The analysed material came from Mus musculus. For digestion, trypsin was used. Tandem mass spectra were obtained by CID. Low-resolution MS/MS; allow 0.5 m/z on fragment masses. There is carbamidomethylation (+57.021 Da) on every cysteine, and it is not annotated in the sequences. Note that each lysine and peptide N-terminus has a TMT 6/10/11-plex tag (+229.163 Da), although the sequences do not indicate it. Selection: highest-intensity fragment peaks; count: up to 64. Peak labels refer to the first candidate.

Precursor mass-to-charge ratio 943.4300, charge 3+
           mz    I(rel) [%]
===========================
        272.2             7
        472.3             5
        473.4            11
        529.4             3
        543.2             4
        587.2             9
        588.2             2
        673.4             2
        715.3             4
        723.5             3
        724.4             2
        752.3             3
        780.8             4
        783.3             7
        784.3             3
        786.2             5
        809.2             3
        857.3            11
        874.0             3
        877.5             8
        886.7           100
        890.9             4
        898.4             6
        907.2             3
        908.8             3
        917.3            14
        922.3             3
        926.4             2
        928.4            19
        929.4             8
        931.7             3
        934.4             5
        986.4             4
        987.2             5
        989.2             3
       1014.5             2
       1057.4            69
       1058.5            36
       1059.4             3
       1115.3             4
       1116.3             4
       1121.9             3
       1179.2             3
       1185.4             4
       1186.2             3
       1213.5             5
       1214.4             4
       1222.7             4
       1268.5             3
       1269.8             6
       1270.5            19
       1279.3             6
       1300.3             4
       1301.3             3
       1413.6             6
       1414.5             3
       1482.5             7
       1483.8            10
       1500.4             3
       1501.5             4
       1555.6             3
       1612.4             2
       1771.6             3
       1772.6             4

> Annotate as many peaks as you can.
272.2 [y(2) +PR] | 472.3 [y(4) +SI] | 587.2 [y(5) +D] | 783.3 [y(7) +PV] | 898.4 [y(8) +D] | 752.3 [y(15)²⁺] | 780.8 [y(16)²⁺ +G] | 809.2 [y(17)²⁺ +G] | 1771.6 [y(19) +PG] | 886.7 [y(19)²⁺] | 986.4 [y(21)²⁺ +AE] | 715.3 [b(4)] | 786.2 [b(5) +A] | 928.4 [b(7) +AA] | 1268.5 [b(11)] | 1179.2 [b(23)²⁺] | 1014.5 [b(20)-H2O²⁺] | 1213.5 [b(24)-H2O²⁺] | 857.3 [b(6) or b(17)²⁺] | 1057.4 [b(8) or y(23)²⁺] | 1270.5 [b(25)-H2O²⁺ or b(25)-NH3²⁺] | 588.2 [y(5) M+1] | 784.3 [y(7) M+1] | 929.4 [b(7) M+1]

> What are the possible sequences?
NLEEAAAEPGGGGGGGCGCDPVDSIPR
Conf.: 0.99

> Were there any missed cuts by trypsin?
No missed sites.

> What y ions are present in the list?
y2, y4, y5, y7, y8, y15, y16, y17, y19 and y21.